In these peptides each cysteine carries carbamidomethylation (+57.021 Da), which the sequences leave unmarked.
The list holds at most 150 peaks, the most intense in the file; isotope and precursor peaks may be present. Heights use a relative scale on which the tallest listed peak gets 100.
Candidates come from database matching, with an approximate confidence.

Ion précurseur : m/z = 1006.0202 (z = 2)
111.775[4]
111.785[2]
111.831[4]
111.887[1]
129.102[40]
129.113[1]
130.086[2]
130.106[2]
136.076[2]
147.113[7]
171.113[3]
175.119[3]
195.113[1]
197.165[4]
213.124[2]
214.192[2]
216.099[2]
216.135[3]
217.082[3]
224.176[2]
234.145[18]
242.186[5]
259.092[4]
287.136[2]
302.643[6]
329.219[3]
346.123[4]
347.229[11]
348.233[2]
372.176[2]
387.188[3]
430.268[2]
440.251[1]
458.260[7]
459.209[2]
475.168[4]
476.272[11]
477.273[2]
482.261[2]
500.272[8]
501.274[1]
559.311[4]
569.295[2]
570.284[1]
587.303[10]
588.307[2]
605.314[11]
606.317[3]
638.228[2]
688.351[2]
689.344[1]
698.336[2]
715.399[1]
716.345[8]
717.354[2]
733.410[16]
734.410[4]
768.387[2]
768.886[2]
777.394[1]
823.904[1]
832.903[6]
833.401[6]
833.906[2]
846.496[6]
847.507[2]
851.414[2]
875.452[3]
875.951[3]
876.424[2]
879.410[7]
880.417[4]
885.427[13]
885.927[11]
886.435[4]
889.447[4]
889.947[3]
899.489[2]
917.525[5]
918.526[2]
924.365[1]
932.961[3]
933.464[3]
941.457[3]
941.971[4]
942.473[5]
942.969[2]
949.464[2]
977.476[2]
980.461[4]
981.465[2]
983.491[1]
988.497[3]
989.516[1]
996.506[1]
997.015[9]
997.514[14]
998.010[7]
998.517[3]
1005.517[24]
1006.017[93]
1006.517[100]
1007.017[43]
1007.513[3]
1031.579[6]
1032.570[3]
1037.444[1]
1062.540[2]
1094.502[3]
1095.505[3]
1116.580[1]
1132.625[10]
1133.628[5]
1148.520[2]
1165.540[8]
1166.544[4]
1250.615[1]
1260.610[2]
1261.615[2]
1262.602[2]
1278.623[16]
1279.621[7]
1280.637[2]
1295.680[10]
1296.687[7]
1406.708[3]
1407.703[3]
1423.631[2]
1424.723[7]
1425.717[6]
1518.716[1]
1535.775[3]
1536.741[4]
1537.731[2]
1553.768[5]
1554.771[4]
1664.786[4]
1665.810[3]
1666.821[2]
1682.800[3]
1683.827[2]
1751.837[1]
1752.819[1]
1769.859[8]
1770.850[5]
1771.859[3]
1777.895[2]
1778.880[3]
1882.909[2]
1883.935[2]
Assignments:
  147.11 y1
  234.15 y2
  347.23 y3
  476.27 y4
  605.31 y5
  733.41 y6
  846.50 y7
  917.53 y8
  1031.58 y9
  1132.63 y10
  1295.68 y11
  1424.72 y12
  1553.77 y13
  777.39 y13(2+)
  1682.80 y14
  1769.86 y15
  885.43 y15(2+)
  1882.91 y16
  941.97 y16(2+)
  242.19 b2
  329.22 b3
  458.26 b4
  587.30 b5
  716.35 b6
  879.41 b7
  980.46 b8
  1094.50 b9
  1165.54 b10
  1278.62 b11
  1406.71 b12
  1535.78 b13
  768.39 b13(2+)
  1664.79 b14
  832.90 b14(2+)
  1777.90 b15
  889.45 b15(2+)
  932.96 b16(2+)
  129.10 y1-H2O
  130.09 y1-NH3
  216.14 y2-H2O
  715.40 y6-H2O
  1536.74 y13-NH3
  1665.81 y14-NH3
  1751.84 y15-H2O
  876.42 y15-H2O(2+)
  224.18 b2-H2O
  440.25 b4-H2O
  569.30 b5-H2O
  570.28 b5-NH3
  698.34 b6-H2O
  1148.52 b10-NH3
  1260.61 b11-H2O
  1518.72 b13-NH3
  823.90 b14-H2O(2+)
  214.19 a2
  430.27 a4
  559.31 a5
  688.35 a6
  851.41 a7
  997.02 precursor-H2O(2+)
  997.51 precursor-NH3(2+)
  1006.02 precursor(2+)
  216.10 TN internal
  217.08 SE internal
  259.09 EE internal
  287.14 TNA internal
  346.12 SEE internal
  372.18 EEI internal
  387.19 KEE internal
  459.21 ISEE internal
  475.17 SEEE internal
  500.27 IKEE internal
  136.08 imm. Y
  130.11 y1-H2O+i
  348.23 y3+i
  477.27 y4+i
  501.27 IKEE internal+i
  588.31 b5+i
  606.32 y5+i
  717.35 b6+i
  734.41 y6+i
  768.89 b13(2+)+i
  833.40 b14(2+)+i
  833.91 b14(2+)+2i
  847.51 y7+i
  880.42 b7+i
  885.93 y15(2+)+i
  886.44 y15(2+)+2i
  889.95 b15(2+)+i
  918.53 y8+i
  933.46 b16(2+)+i
  942.47 y16(2+)+i
  942.97 y16(2+)+2i
  981.47 b8+i
  998.01 precursor-NH3(2+)+i
  998.52 precursor-NH3(2+)+2i
  1006.52 precursor(2+)+i
  1007.02 precursor(2+)+2i
  1007.51 precursor(2+)+3i
  1095.51 b9+i
  1133.63 y10+i
  1166.54 b10+i
  1261.62 b11-H2O+i
  1279.62 b11+i
  1296.69 y11+i
  1407.70 b12+i
  1425.72 y12+i
  1554.77 y13+i
  1666.82 y14-NH3+i
  1770.85 y15+i
  1771.86 y15+2i
Peptide: KISEEEYTNAIKEEISK (very high, 99%)
Mods: none | Theoretical neutral mass: 2010.0157 Da | Precursor error: +5.0 ppm | Intensity explained: 88% | Measured neutral mass: 2010.026 Da

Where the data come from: The sample was prepared from Brachypodium distachyon. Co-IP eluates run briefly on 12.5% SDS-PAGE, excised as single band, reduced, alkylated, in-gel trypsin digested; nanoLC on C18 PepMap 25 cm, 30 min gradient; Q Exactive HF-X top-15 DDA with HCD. The sample: material: leaf; health: healthy; extract: co-immunoprecipitation eluate, in-gel trypsin digest. Enzyme used for proteolysis: trypsin. Fragmentation: HCD.